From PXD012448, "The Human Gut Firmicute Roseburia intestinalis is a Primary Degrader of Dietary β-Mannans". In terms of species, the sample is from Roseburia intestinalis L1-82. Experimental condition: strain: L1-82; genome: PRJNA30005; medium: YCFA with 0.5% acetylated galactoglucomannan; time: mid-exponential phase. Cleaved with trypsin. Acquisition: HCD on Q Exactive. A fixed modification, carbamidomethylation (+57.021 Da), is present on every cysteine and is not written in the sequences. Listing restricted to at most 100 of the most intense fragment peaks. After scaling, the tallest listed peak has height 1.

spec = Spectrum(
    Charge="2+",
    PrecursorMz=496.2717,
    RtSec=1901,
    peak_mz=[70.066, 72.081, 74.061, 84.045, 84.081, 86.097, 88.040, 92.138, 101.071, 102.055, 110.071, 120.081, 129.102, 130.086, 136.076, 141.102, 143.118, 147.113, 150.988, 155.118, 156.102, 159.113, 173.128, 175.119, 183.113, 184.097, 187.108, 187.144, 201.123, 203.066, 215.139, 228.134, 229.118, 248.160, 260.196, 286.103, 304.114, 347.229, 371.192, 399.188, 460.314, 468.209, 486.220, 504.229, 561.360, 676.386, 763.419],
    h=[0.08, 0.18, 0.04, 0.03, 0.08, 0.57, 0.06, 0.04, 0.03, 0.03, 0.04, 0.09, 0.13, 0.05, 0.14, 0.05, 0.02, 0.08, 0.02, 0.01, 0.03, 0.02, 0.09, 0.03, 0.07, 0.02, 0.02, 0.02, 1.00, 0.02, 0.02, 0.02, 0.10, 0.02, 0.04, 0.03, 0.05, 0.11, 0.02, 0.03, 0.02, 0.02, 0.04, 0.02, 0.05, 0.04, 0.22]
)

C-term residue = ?
Residue: lysine (K).

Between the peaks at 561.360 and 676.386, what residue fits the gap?
Difference 115.026, in line with aspartate (D) (residue mass 115.027).

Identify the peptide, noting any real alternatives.
DLSDTISLK
Conf.: 99%

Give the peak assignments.
201.123  a2
86.097  Imm-L/I
763.419  y7
129.102  y1-18
347.229  y3
229.118  b2
147.113  y1
84.081  Imm-K-17
88.040  a1
130.086  y1-17
561.360  y5
304.114  internal SDT
676.386  y6
74.061  Imm-T
260.196  y2
286.103  internal SDT-18
460.314  y4
187.144  internal TI-28
215.139  internal TI
203.066  internal SD

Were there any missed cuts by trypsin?
None were missed.

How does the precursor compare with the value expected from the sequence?
theoretical_mz=496.2689; error=+5.5 ppm.